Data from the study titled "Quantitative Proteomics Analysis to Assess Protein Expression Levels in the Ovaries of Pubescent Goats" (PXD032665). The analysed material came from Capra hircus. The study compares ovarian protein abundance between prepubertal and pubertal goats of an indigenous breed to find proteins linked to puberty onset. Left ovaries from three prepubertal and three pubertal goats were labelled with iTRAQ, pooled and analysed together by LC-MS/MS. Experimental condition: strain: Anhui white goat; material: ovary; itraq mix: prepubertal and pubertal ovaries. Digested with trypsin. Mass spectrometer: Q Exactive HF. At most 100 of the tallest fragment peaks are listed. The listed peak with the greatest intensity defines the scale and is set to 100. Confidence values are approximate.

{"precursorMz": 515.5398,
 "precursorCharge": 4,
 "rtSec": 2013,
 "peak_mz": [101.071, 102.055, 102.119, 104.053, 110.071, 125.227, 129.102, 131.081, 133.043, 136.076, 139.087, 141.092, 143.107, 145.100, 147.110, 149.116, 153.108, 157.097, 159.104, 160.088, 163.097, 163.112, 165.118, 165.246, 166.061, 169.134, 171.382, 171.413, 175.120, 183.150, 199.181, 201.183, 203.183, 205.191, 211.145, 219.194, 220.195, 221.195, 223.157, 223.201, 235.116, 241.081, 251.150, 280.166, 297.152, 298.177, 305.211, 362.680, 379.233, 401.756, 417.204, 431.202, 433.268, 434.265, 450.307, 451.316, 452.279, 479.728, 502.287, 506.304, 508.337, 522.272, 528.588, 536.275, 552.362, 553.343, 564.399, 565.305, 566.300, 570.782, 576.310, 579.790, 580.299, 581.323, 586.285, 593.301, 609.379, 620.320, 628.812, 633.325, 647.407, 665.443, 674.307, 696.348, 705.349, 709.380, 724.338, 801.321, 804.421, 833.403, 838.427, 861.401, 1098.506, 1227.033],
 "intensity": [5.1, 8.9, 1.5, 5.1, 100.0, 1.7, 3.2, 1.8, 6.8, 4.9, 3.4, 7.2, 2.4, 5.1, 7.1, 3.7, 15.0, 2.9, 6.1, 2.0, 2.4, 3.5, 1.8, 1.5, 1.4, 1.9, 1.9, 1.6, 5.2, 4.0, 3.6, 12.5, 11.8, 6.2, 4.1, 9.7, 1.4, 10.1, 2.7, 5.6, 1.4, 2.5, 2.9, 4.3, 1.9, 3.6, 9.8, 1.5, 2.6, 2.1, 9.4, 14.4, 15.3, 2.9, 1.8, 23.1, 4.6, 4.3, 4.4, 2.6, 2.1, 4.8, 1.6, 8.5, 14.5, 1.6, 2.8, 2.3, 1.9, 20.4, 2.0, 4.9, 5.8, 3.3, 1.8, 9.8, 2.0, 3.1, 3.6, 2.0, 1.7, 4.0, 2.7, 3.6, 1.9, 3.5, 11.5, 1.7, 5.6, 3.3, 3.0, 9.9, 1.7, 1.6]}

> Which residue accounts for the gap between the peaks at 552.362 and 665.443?
Gap 113.081: leucine or isoleucine (L/I), residue mass 113.084.

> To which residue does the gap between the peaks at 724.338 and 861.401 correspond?
Observed 137.063, residue mass 137.059, matched to histidine (H).

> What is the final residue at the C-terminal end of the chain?
Lysine, K.

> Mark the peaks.
ion	m/z
y1+	451.316
y2+	552.362
y3+	665.443
y4++	401.756
b1+	433.268
b2+	593.301
b3+	724.338
b4+	861.401
b4++	431.202
b5++	479.728
b6++	536.275
b7++	579.790
b7-H2O++	570.782
b8-H2O++	620.320
a2+	565.305
a3+	696.348
a4+	833.403
int PL-CO	183.150
int PL	211.145
int HP	235.116
int HL	251.150
int PLS-H2O	280.166
int PLS	298.177
Q immonium	101.071
M immonium	104.053
H immonium	110.071
C(cam) immonium	133.043
cleaved tag	305.211

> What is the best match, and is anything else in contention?
- (+304.21)-QC(+57.02)MHPLSVHLTK(+304.21), very high, 99%

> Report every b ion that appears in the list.
b1, b2, b3, b4, b5, b6 and b7.